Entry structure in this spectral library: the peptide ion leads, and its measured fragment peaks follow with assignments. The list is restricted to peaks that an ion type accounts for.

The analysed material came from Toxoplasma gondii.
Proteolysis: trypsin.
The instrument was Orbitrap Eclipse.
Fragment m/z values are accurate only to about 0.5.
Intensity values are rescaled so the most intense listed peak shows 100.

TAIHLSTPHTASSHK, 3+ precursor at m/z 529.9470
-----
1. mz:110.04 int:97 (imm. H)
2. mz:129.14 int:40 (y1-H2O)
3. mz:145.09 int:33 (a2)
4. mz:147.10 int:35 (y1)
5. mz:173.15 int:45 (b2)
6. mz:284.19 int:19 (y2)
7. mz:423.39 int:73 (b4)
8. mz:424.37 int:22 (b4 isotope)
9. mz:429.14 int:57 (y12-H2O+++)
10. mz:432.89 int:39 (y8++)
11. mz:435.11 int:74 (y12+++)
12. mz:458.36 int:18 (y4)
13. mz:472.69 int:58 (y13+++)
14. mz:479.92 int:21 (b9++)
15. mz:521.43 int:100 (b10-H2O++)
16. mz:524.23 int:81 (p-H2O+++)
17. mz:527.04 int:12 (y10++)
18. mz:536.37 int:20 (b5)
19. mz:583.56 int:43 (y11++)
20. mz:612.38 int:22 (y6-H2O)
21. mz:630.40 int:61 (y6)
22. mz:631.46 int:30 (y6 isotope)
23. mz:643.07 int:39 (y12-H2O++)
24. mz:652.11 int:73 (y12++)
25. mz:706.48 int:20 (b7-H2O)
26. mz:708.56 int:24 (y13++)
27. mz:864.56 int:26 (y8)
28. mz:1052.66 int:21 (y10)
-----
ID confidence: firm, 99%

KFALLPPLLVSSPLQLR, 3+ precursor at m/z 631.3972
-----
1. mz:120.09 int:28 (imm. F)
2. mz:175.14 int:13 (y1)
3. mz:313.77 int:20 (y5++)
4. mz:335.92 int:23 (b6++)
5. mz:384.40 int:24 (b7++)
6. mz:416.25 int:13 (y3)
7. mz:497.38 int:18 (b9++)
8. mz:529.41 int:15 (y4)
9. mz:547.18 int:11 (b10++)
10. mz:573.43 int:41 (b5)
11. mz:574.44 int:17 (b5 isotope)
12. mz:626.42 int:54 (y5)
13. mz:627.45 int:22 (y5 isotope)
14. mz:660.65 int:25 (y12++)
15. mz:670.49 int:18 (b6)
16. mz:713.54 int:30 (y6)
17. mz:800.58 int:100 (y7)
18. mz:801.52 int:28 (y7 isotope)
19. mz:880.67 int:47 (b8)
20. mz:899.65 int:40 (y8)
21. mz:993.79 int:34 (b9)
22. mz:994.72 int:24 (b9 isotope)
23. mz:1012.73 int:16 (y9)
-----
ID confidence: firm, 99%

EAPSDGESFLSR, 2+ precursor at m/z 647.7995
-----
1. mz:173.13 int:19 (a2)
2. mz:270.18 int:26 (a3)
3. mz:367.16 int:15 (b4-H2O)
4. mz:547.96 int:100 (y10++)
5. mz:592.37 int:18 (y5-NH3)
6. mz:609.45 int:26 (y5)
7. mz:738.45 int:24 (y6)
8. mz:795.48 int:29 (y7)
9. mz:910.49 int:23 (y8)
10. mz:997.55 int:50 (y9)
11. mz:998.51 int:17 (y9 isotope)
12. mz:1094.65 int:21 (y10)
-----
ID confidence: firm, 99%